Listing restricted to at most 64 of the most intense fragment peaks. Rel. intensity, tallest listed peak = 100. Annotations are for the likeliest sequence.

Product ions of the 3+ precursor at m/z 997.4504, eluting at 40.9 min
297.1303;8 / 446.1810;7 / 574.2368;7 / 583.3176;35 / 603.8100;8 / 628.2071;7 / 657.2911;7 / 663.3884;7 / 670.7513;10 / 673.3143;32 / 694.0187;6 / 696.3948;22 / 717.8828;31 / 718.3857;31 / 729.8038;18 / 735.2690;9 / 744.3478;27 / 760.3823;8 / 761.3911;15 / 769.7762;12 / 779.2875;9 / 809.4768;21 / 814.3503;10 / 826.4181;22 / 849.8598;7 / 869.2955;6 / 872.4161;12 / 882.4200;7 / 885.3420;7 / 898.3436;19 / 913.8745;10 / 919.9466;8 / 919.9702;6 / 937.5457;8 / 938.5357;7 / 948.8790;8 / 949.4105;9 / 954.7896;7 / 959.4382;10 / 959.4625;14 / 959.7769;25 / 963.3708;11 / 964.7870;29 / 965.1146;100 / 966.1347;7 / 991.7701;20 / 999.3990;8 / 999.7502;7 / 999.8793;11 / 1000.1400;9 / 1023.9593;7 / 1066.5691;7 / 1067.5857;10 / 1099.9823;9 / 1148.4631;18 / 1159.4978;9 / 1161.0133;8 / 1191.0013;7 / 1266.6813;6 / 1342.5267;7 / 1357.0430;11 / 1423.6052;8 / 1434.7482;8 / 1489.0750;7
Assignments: 583.3176 [y5], 696.3948 [y6 +L], 809.4768 [y7 +L], 937.5457 [y8 +Q], 1066.5691 [y9 +E], 1266.6813 [y11 +AE], 1434.7482 [y13 +PA], 717.8828 [y13 2+], 761.3911 [y14 2+ +S], 1159.4978 [y21 2+], 446.1810 [b4], 574.2368 [b5 +Q], 673.3143 [b6 +V], 744.3478 [b7 +A], 872.4161 [b8 +Q], 670.7513 [b12 2+], 735.2690 [b13 2+ +E], 898.3436 [b17 2+], 729.8038 [b14-H3PO4 2+], 769.7762 [b14-H2O 2+], 913.8745 [b18-H3PO4 2+], 1357.0430 [b25-H2O 2+], 964.7870 [p-H3PO4 3+], 991.7701 [p-NH3 3+], 718.3857 [y13 2+ 13C]
Potential peptides:
- KDSDQVAQS[Phospho]DGEESPAAEEQLLGEHIK	likely
- KDSDQVAQSDGEES[Phospho]PAAEEQLLGEHIK	unlikely
Too few site-determining ions to place the modification firmly.
Protein: Protein transport protein Sec31A (SEC31A, O94979)
Organism: Homo sapiens
Neutral mass: 2989.329 Da

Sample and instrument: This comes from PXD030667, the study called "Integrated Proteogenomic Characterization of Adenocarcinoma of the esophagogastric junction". This one is from Homo sapiens. Proteolysis: trypsin. Acquired on autoflex.